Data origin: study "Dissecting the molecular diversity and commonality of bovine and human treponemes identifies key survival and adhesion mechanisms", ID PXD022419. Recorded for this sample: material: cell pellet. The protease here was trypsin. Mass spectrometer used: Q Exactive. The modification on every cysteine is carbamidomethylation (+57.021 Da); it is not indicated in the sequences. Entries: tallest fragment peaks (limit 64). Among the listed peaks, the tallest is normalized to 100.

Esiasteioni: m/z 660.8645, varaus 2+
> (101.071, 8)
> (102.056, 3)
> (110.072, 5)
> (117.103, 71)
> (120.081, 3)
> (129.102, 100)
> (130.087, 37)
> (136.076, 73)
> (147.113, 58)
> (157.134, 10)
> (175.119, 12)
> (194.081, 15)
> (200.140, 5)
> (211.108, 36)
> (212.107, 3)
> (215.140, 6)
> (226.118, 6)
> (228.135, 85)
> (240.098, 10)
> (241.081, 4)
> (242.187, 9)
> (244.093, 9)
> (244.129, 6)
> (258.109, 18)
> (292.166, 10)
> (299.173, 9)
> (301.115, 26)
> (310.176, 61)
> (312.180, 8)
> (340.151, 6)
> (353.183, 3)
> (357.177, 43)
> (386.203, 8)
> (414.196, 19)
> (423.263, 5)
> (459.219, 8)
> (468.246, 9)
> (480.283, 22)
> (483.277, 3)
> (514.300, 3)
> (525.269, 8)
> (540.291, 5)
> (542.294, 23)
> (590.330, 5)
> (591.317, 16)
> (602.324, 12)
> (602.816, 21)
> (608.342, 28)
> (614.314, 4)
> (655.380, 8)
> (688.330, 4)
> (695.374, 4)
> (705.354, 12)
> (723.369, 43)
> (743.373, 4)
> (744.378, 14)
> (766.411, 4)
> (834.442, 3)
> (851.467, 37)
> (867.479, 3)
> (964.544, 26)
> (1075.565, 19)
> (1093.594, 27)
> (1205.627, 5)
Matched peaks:
- y1, 147.11
- y2, 310.18
- y3, 423.26
- y4, 480.28
- y5, 608.34
- y6, 723.37
- y7, 851.47
- y8, 964.54
- y9, 1093.59
- b2, 228.14
- b3, 357.18
- y1-H2O, 129.10
- y1-NH3, 130.09
- y2-H2O, 292.17
- y5-NH3, 591.32
- y6-H2O, 705.35
- y6-H2O++, 353.18
- y7-NH3, 834.44
- y10-H2O++, 602.32
- y10-NH3++, 602.82
- b2-NH3, 211.11
- b3-NH3, 340.15
- b6-H2O, 695.37
- a2, 200.14
- internal-QE-H2O, 240.10
- internal-LK, 242.19
- internal-DQ, 244.09
- internal-KD, 244.13
- internal-QE, 258.11
- internal-QGL, 299.17
- internal-DQG, 301.12
- internal-DQGL, 414.20
- imm Q, 101.07
- imm E, 102.06
- imm Y, 136.08
Candidate sequences:
  VQELKDQGLYK (prob. 0.99)
Elemental formula: C59H97N15O19; Precursor mass error: +4.5 ppm; Explained intensity: 76%; Bonds covered: 9 of 10